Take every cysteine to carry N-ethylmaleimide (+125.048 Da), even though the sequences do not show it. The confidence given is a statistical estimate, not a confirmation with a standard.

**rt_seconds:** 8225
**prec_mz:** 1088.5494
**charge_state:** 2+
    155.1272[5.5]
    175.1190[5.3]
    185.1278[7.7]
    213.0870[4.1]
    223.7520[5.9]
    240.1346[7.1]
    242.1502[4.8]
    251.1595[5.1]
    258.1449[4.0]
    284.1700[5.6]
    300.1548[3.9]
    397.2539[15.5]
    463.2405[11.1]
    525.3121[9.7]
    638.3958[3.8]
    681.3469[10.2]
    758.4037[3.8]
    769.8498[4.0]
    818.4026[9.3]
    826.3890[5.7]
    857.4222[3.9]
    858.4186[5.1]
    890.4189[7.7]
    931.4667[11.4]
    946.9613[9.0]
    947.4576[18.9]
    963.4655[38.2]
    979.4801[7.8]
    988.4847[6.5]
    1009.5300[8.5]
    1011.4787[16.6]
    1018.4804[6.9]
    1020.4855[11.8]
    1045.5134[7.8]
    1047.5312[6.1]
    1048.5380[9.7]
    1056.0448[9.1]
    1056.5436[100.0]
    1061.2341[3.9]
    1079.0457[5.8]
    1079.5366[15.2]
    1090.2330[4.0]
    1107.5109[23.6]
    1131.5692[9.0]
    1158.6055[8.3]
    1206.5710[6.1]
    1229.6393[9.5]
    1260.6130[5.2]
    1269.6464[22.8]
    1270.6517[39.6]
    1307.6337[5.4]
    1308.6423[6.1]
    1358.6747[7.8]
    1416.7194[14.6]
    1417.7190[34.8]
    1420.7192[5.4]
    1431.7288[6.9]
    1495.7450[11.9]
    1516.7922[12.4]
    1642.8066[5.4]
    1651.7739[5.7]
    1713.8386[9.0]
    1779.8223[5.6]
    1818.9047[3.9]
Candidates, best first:
1. K[Label:13C(6)15N(2)]NPDAFHEAIEM[Oxidation]MLQLEK[Label:13C(6)15N(2)] (55%)
2. K[Label:13C(6)15N(2)]NPDAFHEAIEMM[Oxidation]LQLEK[Label:13C(6)15N(2)] (45%)
Same sequence; the site is what is uncertain.
Protein: GH11341p (Rpn5, Q9V3Z4)
Neutral mass: 2175.084 Da
Interpreted peaks, taking the likeliest candidate:
155.1272	y1+
185.1278	int. AI
213.0870	int. PD
242.1502	int. LQ
251.1595	b2+
284.1700	y2+
397.2539	y3+
463.2405	b4+
525.3121	y4+
638.3958	y5+
681.3469	b6+
769.8498	b13++
818.4026	b7+
826.3890	b14++
857.4222	y14++
890.4189	b15++
931.4667	y16-CH4SO++
946.9613	b16++
947.4576	b8+
963.4655	y16++
988.4847	y17-CH4SO++
1011.4787	b17++
1018.4804	b9+
1020.4855	y17++
1045.5134	y8+
1056.5436	prec-CH4SO++
1079.5366	prec-H2O++
1131.5692	b10+
1158.6055	y9+
1229.6393	y10+
1260.6130	b11+
1358.6747	y11+
1495.7450	y12+
1642.8066	y13+
1651.7739	b14+
1713.8386	y14+
1779.8223	b15+

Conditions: The sample was obtained from Drosophila melanogaster. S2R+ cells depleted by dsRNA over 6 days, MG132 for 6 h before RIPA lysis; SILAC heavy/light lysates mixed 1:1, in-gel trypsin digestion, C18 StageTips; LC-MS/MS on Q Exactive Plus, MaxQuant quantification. Enzymatic digestion was performed using trypsin. MS instrument: Q Exactive Plus | fragmentation: HCD.